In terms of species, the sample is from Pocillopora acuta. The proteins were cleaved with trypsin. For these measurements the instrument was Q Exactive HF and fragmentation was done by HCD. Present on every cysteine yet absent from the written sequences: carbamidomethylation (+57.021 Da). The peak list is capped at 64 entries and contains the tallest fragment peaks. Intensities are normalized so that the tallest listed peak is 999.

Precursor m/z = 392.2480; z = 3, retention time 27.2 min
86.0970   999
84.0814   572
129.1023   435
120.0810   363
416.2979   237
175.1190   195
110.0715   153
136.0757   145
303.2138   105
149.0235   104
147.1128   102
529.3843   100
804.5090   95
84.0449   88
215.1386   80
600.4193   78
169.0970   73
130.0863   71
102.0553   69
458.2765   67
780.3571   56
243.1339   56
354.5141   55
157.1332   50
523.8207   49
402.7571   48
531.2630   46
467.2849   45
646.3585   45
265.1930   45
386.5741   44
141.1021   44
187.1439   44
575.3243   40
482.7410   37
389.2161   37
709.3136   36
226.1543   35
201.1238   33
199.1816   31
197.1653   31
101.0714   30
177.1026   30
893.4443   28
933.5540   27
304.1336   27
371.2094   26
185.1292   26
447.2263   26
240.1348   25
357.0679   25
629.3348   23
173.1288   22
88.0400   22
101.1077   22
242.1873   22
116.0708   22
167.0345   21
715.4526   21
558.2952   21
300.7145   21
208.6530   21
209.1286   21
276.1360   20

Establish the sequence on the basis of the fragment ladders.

The precursor at m/z 392.2480 with charge 3+ has a neutral mass of 1173.722 Da.

Reading from the C-terminal end, the y series starts at water plus a proton (19.018):
y1 175.1190: +156.1012 = R
y2 303.2138: +128.0948 = K
y3 416.2979: +113.0841 = L/I
y4 529.3843: +113.0864 = L/I
y5 600.4193: +71.0350 = A
y7 804.5090: +204.0897 = a gap, perhaps F + G
y8 933.5540: +129.0450 = E
Subtracting the last y ion from MH+: 241.18 = a gap, perhaps K + L/I

For the b series, read from the N-terminus and start from a proton (1.007):
b2 242.1873: +241.1800 = a gap, perhaps K + L/I
b 575.3243: +333.1370 = a gap, perhaps F + W
b 646.3585: +71.0342 = A

Putting the steps together: {241.1800}E{204.0897}ALLKR. This is not a full sequence. L = Leu or Ile.

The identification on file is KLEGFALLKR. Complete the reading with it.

KL accounts for the 241.1800 gap (calc. 241.179).
GF accounts for the 204.0897 gap (calc. 204.090).
Whole peptide: calculated 1173.723 Da, measured 1173.722.

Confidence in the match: confident
Fragment matches: [(84.04, "imm E-H2O"), (84.08, "imm K-NH3"), (86.10, "imm L/I"), (101.11, "a(1)"), (102.06, "imm E"), (120.08, "imm F"), (157.13, "int(AL-CO)"), (175.12, "y(1)"), (185.13, "int(AL)"), (208.65, "y(3)++"), (215.14, "int(LE-CO)"), (242.19, "b(2)"), (243.13, "int(LE)"), (265.19, "y(4)++"), (276.14, "int(GFA)"), (300.71, "y(5)++"), (303.21, "y(2)"), (386.57, "prec-NH3+++"), (389.22, "int(GFAL)"), (402.76, "y(7)++"), (416.30, "y(3)"), (447.23, "int(LEGF)"), (458.28, "y(8)-H2O++"), (467.28, "y(8)++"), (523.82, "y(9)++"), (529.38, "y(4)"), (558.30, "b(5)-NH3"), (575.32, "b(5)"), (600.42, "y(5)"), (629.33, "b(6)-NH3"), (646.36, "b(6)"), (804.51, "y(7)"), (933.55, "y(8)")]